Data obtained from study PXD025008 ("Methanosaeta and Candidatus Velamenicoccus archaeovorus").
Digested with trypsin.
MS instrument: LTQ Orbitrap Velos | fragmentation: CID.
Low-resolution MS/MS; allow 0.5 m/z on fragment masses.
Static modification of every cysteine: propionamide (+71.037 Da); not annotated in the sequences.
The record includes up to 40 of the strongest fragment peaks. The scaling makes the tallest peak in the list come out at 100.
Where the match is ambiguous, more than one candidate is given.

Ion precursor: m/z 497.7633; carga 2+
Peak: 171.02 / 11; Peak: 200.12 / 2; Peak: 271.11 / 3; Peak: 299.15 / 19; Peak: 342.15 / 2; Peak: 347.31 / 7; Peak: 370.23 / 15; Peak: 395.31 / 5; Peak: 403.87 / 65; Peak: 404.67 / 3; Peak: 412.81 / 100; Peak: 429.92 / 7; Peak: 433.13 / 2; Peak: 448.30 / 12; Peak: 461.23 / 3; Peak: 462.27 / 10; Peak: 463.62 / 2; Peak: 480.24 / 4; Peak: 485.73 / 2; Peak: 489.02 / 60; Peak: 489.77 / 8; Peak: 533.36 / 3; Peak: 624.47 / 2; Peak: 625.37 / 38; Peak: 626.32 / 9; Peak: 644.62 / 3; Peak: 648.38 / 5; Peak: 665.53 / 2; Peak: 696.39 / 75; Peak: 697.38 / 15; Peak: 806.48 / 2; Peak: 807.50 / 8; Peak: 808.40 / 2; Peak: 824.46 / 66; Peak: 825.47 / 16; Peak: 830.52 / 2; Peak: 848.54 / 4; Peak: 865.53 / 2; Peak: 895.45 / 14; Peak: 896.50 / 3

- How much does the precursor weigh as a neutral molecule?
  The expression (m/z − 1.00728) × 2 evaluates to 993.512 Da.

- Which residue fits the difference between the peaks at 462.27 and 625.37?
  The residue mass of tyrosine (Y) is 163.06, which matches the gap of 163.10.

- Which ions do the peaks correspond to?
  y3 347.31, y4 462.27, y5 625.37, y6 696.39, y7 824.46, y7 2+ 412.81, y8 895.45, y8 2+ 448.30, b2 171.02, b3 299.15, b4 370.23, b5 533.36, b6 648.38, b8 848.54, y7-H2O 806.48, y7-NH3 807.50, y7-H2O 2+ 403.87, b8-H2O 830.52, a3 271.11, a4 342.15, precursor-H2O 2+ 489.02, y5 iso1 626.32, y6 iso1 697.38, y7-NH3 iso1 808.40, y7 iso1 825.47, y8 iso1 896.50

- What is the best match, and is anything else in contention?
  VAQAYDSIK (0.99)